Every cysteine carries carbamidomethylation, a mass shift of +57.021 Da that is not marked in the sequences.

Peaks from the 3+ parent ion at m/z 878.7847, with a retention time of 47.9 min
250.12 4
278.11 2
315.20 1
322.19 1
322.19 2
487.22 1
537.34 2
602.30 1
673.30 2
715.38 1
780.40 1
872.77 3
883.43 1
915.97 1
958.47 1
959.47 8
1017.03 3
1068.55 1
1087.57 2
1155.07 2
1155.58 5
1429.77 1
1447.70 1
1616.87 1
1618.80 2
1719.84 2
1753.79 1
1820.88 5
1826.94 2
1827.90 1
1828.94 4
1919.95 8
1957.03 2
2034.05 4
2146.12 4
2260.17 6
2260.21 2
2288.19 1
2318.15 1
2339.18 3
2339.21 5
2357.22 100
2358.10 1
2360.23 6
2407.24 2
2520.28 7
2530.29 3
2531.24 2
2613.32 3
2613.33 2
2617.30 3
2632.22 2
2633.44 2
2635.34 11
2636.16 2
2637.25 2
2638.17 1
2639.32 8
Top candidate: NYPNLLVTTGLHDSQVQYFEPAK (confidence 90%)
Modifications: none; Elemental formula: C120H180N30O37; Share of listed intensity explained: 60%; Bond coverage: 10 of 22; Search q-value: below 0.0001; Precursor neutral mass: 2633.332 Da
Peak labels: 315.20 y3, 1618.80 y14, 1719.84 y15, 1820.88 y16, 1919.95 y17, 1017.03 y18++, 2146.12 y19, 2260.17 y20, 2357.22 y21, 2520.28 y22, 278.11 b2, 602.30 b5, 715.38 b6, 2339.21 y21-H2O, 250.12 a2, 872.77 parent-H2O+++, 537.34 int. PNLLV

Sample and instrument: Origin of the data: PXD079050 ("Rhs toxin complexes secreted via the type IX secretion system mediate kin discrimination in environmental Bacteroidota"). The sample is from Chryseobacterium nematophagum. Recorded for this sample: material: culture supernatant (secreted proteins); time: overnight culture; extract: TCA precipitation. Digestion enzyme: trypsin. Spectra from timsTOF HT.